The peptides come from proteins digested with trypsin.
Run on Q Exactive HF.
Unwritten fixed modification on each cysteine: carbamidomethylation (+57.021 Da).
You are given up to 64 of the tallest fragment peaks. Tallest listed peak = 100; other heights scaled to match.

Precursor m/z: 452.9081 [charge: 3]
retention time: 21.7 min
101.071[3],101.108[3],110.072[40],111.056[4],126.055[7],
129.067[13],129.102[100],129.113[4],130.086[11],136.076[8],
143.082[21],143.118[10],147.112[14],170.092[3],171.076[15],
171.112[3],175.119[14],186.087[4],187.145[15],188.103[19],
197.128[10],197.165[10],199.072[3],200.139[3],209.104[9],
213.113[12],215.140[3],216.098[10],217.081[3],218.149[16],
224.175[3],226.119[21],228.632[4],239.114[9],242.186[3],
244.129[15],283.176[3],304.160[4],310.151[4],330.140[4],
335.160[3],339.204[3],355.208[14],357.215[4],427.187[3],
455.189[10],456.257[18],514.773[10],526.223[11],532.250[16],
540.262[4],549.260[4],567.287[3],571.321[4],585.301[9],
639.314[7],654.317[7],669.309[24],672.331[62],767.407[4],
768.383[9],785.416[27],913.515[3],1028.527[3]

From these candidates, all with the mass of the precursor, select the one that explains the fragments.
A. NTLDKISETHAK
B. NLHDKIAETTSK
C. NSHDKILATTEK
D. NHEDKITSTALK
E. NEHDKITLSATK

A, which is NTLDKISETHAK.

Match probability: 0.99
Explained peaks: 101.108 = immonium K | 110.072 = immonium H | 129.102 = y1-H2O | 130.086 = y1-NH3 | 147.112 = y1 | 187.145 = internal TL-CO | 188.103 = a2 | 197.128 = internal TL-H2O | 199.072 = b2-NH3 | 200.139 = y2-H2O | 209.104 = internal HA | 215.140 = internal TL | 216.098 = b2 | 217.081 = internal SE | 218.149 = y2 | 228.632 = y4 2+ | 239.114 = internal TH | 242.186 = internal KI | 244.129 = internal DK | 310.151 = internal THA | 355.208 = y3 | 357.215 = internal LDK | 427.187 = b4-NH3 | 455.189 = internal SETH | 456.257 = y4 | 514.773 = y9 2+ | 567.287 = y5-H2O | 571.321 = y10 2+ | 585.301 = y5 | 654.317 = y6-H2O | 672.331 = y6 | 767.407 = y7-H2O | 768.383 = y7-NH3 | 785.416 = y7 | 913.515 = y8 | 1028.527 = y9